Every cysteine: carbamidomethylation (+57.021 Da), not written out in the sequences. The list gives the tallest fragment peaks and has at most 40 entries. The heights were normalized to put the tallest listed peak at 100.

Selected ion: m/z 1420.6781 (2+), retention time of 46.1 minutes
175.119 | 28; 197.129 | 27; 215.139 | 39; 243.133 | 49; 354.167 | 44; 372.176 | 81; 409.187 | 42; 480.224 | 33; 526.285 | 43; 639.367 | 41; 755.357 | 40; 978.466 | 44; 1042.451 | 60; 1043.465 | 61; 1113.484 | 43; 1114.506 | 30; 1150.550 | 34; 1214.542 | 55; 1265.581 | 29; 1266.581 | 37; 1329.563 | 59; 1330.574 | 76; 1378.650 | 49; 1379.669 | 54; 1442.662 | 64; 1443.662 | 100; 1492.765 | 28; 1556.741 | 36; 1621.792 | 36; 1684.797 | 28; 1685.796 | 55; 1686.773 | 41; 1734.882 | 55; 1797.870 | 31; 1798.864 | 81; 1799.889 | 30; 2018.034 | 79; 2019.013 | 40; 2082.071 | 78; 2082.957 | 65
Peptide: EIEVDSSPSVLEILDTAGTEQFASM[+15.9949]R, probability 99%
Monoisotopic mass: 2839.3433 Da; Error: -0.6 ppm; Matched intensity: 66%; Bonds covered: 13 of 25; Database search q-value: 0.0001; Measured neutral mass: 2839.342 Da; Residues whose order the peaks leave open: E1-I2, V4-V10, E12-I13, G18-E20, Q21-F22, S24-M25
Fragment annotation:
| m/z | ion |
|---|---|
| 175.12 | y_1 |
| 215.14 | a_2 |
| 243.13 | b_2 |
| 354.17 | b_3-H2O |
| 372.18 | b_3 |
| 409.19 | y_3 |
| 480.22 | y_4 |
| 526.29 | internal PSVLE |
| 639.37 | internal PSVLEI |
| 755.36 | y_6 |
| 978.47 | y_9-CH4SO |
| 1042.45 | y_9 |
| 1113.48 | y_10 |
| 1150.55 | y_11-CH4SO |
| 1214.54 | y_11 |
| 1265.58 | y_12-CH4SO |
| 1266.58 | y_12-CH4SO isotope |
| 1329.56 | y_12 |
| 1330.57 | y_12 isotope |
| 1378.65 | y_13-CH4SO |
| 1442.66 | y_13 |
| 1443.66 | y_13 isotope |
| 1684.80 | y_15 |
| 1685.80 | y_15 isotope |
| 1797.87 | y_16 |
| 1798.86 | b_17 |

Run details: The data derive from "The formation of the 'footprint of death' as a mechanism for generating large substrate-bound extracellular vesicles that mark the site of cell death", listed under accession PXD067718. Source organism: Homo sapiens. The enzyme used for digestion was trypsin. Run on Orbitrap Eclipse, fragmented with HCD.